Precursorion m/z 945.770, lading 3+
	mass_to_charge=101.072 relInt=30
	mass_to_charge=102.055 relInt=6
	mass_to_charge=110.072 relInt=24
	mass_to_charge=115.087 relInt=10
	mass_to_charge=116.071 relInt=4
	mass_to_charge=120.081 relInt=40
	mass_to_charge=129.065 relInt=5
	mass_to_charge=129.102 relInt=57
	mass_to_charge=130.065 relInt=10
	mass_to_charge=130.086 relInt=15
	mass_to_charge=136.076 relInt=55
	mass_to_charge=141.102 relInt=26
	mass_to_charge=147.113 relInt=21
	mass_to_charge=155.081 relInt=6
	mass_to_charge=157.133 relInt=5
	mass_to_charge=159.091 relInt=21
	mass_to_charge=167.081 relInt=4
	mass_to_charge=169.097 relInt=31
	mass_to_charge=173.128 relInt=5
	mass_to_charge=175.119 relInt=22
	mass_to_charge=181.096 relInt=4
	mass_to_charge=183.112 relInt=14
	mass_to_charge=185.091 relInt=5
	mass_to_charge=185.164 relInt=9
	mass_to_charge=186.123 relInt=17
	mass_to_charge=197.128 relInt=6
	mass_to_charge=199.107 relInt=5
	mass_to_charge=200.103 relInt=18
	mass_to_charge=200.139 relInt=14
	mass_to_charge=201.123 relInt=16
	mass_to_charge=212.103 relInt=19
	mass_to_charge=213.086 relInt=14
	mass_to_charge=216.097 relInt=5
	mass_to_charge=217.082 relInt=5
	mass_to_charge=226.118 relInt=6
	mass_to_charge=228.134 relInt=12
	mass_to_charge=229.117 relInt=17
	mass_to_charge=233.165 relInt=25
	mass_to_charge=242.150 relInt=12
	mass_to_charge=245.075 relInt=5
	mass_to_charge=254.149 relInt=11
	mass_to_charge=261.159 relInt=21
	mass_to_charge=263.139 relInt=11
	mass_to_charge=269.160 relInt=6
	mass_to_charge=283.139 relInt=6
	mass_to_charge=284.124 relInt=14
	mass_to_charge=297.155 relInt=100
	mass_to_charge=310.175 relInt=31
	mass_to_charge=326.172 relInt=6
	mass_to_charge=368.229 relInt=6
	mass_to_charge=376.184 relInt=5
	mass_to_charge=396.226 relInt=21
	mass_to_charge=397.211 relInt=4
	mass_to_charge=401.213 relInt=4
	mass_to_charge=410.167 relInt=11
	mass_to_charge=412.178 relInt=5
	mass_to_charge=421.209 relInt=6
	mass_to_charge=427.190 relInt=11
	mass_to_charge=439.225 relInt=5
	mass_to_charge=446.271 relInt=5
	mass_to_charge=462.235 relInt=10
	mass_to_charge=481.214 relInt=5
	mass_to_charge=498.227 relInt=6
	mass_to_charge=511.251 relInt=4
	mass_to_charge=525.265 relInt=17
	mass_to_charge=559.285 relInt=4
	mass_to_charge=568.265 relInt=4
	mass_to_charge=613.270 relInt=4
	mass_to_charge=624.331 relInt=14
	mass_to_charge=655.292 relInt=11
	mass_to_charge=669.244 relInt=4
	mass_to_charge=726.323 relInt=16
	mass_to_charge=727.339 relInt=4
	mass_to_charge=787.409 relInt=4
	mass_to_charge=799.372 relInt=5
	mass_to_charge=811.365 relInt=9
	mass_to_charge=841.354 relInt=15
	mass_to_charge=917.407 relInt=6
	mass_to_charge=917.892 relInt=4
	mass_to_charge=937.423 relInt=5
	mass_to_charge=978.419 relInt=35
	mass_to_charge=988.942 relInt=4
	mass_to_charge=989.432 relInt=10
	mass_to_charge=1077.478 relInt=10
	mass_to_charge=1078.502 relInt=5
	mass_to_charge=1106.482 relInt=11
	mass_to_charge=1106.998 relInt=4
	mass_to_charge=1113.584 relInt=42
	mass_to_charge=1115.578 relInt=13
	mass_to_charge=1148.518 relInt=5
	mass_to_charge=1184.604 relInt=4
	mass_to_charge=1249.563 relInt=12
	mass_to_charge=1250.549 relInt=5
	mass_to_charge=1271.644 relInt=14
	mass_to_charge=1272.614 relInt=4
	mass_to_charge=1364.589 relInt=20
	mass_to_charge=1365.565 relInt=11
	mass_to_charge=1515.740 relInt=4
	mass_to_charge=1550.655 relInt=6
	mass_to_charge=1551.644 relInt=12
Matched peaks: 147.113 y1+, 310.175 y2+, 439.225 y3+, 568.265 y4+, 655.292 y5+, 726.323 y6+, 841.354 y7+, 978.419 y8+, 1077.478 y9+, 1148.518 y10+, 1249.563 y11+, 1364.589 y12+, 1550.655 y13+, 811.365 y14++, 988.942 y18++, 229.117 b2+, 326.172 b3+, 397.211 b4+, 525.265 b5+, 624.331 b6+, 787.409 b7+, 129.102 y1-H2O+, 130.086 y1-NH3+, 421.209 y3-H2O+, 412.178 y7-H2O++, 201.123 a2+, 216.097 ASG internal, 283.139 PNA internal, 284.124 DPA internal, 297.155 PAQ internal, 396.226 PAQV internal, 462.235 AQVY internal, 559.285 PAQVY internal, 101.072 immonium Q, 102.055 immonium E, 110.072 immonium H, 136.076 immonium Y, 159.091 immonium W
Plausible peptides: {"LDPAQVYASGPNAWDTAVHDASEEYK selected as M+1": 0.60, "LDPAQVYASGPN(deam)AWDTAVHDASEEYK": 0.30}
The 1 Da shift has two readings: isotope or deamidation.
Protein: Transmembrane protein 222 (TMEM222, Q9H0R3); Location: 108-133; Organism: Homo sapiens; Observed mass: 2834.288 Da (M+1 peak)

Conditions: This sample is of Homo sapiens origin. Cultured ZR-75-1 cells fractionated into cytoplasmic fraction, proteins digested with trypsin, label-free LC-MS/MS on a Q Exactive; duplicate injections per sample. Conditions of this sample: strain: ZR-75-1; material: cultured breast cancer cells; health: breast carcinoma cell line; method: label-free LC-MS/MS, Q Exactive. The peptides come from proteins digested with trypsin. Fragmentation type: HCD.